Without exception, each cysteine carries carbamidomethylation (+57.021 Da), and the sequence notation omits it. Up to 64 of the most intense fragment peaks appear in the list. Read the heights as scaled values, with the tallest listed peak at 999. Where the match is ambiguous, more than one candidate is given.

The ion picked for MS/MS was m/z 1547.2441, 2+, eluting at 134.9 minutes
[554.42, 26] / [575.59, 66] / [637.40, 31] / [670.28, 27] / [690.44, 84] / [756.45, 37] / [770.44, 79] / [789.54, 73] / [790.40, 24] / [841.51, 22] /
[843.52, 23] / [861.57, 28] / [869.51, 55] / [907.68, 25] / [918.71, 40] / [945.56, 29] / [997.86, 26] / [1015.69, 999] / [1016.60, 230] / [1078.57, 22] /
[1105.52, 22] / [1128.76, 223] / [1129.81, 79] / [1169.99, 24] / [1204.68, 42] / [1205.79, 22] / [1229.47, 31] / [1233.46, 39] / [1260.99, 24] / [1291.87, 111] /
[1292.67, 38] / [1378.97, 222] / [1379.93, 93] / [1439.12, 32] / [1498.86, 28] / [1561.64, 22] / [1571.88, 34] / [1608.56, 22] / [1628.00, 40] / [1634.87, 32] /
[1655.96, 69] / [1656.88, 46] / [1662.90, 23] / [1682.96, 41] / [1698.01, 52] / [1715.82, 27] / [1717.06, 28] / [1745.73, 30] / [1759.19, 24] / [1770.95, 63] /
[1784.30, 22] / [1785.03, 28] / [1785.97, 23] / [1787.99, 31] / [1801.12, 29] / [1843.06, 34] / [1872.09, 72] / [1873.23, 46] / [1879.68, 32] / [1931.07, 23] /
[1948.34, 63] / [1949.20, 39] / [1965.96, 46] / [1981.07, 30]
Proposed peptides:
#1 LFGNTSITATSETDNYSYIPEVDLTDVK, 90%
Elemental formula: C136H209N31O51
Calculated mass: 3092.4714 Da
Error: +0.7 ppm
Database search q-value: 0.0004
Protein: Phosphoserine aminotransferase (serC, P80862)
Position in protein: 112-139
Observed mass: 3092.474 Da
Order taken from the database: L1-E12, N15-Y16, L24-K28
Ions assigned:
[554.42, 26] = none / [575.59, 66] = y5 / [637.40, 31] = none / [670.28, 27] = none / [690.44, 84] = y6 / [756.45, 37] = none / [770.44, 79] = none / [789.54, 73] = y7 / [790.40, 24] = y7 iso1 / [841.51, 22] = none /
[843.52, 23] = none / [861.57, 28] = none / [869.51, 55] = none / [907.68, 25] = none / [918.71, 40] = y8 / [945.56, 29] = none / [997.86, 26] = none / [1015.69, 999] = y9 / [1016.60, 230] = y9 iso1 / [1078.57, 22] = none /
[1105.52, 22] = none / [1128.76, 223] = y10 / [1129.81, 79] = y10 iso1 / [1169.99, 24] = none / [1204.68, 42] = b12-H2O / [1205.79, 22] = none / [1229.47, 31] = none / [1233.46, 39] = none / [1260.99, 24] = none / [1291.87, 111] = y11 /
[1292.67, 38] = y11 iso1 / [1378.97, 222] = y12 / [1379.93, 93] = y12 iso1 / [1439.12, 32] = none / [1498.86, 28] = none / [1561.64, 22] = none / [1571.88, 34] = none / [1608.56, 22] = none / [1628.00, 40] = none / [1634.87, 32] = none /
[1655.96, 69] = y14 / [1656.88, 46] = y14 iso1 / [1662.90, 23] = none / [1682.96, 41] = none / [1698.01, 52] = b16-H2O / [1715.82, 27] = b16 / [1717.06, 28] = none / [1745.73, 30] = none / [1759.19, 24] = none / [1770.95, 63] = y15 /
[1784.30, 22] = none / [1785.03, 28] = b17-H2O / [1785.97, 23] = none / [1787.99, 31] = none / [1801.12, 29] = none / [1843.06, 34] = none / [1872.09, 72] = y16 / [1873.23, 46] = y16 iso1 / [1879.68, 32] = none / [1931.07, 23] = none /
[1948.34, 63] = none / [1949.20, 39] = none / [1965.96, 46] = b18 / [1981.07, 30] = none

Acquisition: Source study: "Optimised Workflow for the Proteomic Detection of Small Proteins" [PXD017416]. The sample under study is from Bacillus subtilis subsp. subtilis str. 168. Digest: trypsin. Fragmentation technique: CID. The fragment scans are low resolution (about ±0.5 m/z).